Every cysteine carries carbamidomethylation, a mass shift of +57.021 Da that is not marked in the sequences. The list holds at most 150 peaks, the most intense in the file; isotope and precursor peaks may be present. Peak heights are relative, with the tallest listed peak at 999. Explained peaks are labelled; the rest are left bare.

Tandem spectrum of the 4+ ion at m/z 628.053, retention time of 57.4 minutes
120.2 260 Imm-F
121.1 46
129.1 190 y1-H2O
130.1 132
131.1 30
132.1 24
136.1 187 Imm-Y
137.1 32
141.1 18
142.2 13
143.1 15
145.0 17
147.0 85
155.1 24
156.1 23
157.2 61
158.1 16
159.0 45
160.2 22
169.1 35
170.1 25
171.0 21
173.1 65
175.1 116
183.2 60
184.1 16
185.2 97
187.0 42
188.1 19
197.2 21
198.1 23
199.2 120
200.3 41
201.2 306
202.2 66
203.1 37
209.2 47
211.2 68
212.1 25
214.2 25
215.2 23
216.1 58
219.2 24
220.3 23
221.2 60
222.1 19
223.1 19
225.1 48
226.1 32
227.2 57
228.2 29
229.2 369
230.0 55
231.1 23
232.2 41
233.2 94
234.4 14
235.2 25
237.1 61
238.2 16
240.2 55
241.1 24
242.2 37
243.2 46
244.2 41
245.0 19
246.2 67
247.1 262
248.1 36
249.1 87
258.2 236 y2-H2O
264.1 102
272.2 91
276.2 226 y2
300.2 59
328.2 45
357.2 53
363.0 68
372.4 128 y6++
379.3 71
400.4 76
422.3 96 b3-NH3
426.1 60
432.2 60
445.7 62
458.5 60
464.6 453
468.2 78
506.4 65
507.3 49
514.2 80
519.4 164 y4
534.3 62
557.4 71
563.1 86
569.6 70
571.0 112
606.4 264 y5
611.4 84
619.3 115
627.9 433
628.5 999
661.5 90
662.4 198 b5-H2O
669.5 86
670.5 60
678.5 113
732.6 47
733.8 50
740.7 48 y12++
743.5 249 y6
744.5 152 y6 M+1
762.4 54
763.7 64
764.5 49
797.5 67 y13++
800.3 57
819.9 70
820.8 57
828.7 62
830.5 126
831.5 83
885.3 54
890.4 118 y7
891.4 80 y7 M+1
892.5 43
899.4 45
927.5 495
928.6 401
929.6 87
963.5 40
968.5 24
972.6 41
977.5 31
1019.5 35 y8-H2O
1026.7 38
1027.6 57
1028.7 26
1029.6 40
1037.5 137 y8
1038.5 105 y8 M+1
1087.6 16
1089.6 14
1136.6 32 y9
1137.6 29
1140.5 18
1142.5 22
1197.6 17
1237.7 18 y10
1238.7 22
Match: QYFLQHVNQNTVFFHSQDEK (0.99)
Chemical formula: C114H161N31O34
Monoisotopic mass: 2508.1822 Da
Intensity explained: 23%
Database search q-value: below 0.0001
Protein's organism: Mycolicibacterium smegmatis

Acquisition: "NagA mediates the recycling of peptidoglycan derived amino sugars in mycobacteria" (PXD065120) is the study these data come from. Derived from Mycolicibacterium smegmatis. Recorded for this sample: material: whole cells; medium: Middlebrook 7H9; time: mid-exponential phase (OD600 0.8); genotype: wild type. Proteins were digested with trypsin. Acquired on Orbitrap Fusion. Fragments were measured at unit resolution, so match them within 0.5 m/z.